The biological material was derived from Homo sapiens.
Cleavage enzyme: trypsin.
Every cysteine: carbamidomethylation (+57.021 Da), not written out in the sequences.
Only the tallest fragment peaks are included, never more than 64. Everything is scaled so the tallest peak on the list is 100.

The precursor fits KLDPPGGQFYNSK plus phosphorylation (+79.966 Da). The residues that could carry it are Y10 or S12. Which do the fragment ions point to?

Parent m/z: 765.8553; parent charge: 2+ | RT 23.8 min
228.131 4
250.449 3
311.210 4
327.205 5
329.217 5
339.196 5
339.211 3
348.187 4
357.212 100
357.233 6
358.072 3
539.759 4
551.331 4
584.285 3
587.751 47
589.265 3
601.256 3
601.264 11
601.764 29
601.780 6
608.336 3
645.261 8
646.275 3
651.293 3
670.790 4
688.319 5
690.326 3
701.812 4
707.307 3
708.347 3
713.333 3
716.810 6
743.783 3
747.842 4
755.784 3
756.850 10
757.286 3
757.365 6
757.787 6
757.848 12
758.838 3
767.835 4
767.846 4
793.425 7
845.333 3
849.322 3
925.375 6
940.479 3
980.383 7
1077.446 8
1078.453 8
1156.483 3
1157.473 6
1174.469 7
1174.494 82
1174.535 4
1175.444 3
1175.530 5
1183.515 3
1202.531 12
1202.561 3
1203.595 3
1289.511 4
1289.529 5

Evidence: y3 at 348.187 and b10 at 1183.515. Fits Y10. Does not fit S12. The residue carrying it is Y10: KLDPPGGQFY[+79.9663]NSK.

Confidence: 99%
Ions assigned:
a3: 329.217
b3-H2O: 339.196
y3: 348.187
b3: 357.212
int. PPGGQF: 584.285
y10++: 587.751
b6: 608.336
y11++: 645.261
y12++: 701.812
prec-H2O++: 756.850
b8: 793.425
y6-NH3: 849.322
b9: 940.479
y8: 980.383
y9: 1077.446
y9 isotope: 1078.453
y10-H2O: 1156.483
y10-NH3: 1157.473
y10: 1174.494
b10: 1183.515
y11: 1289.511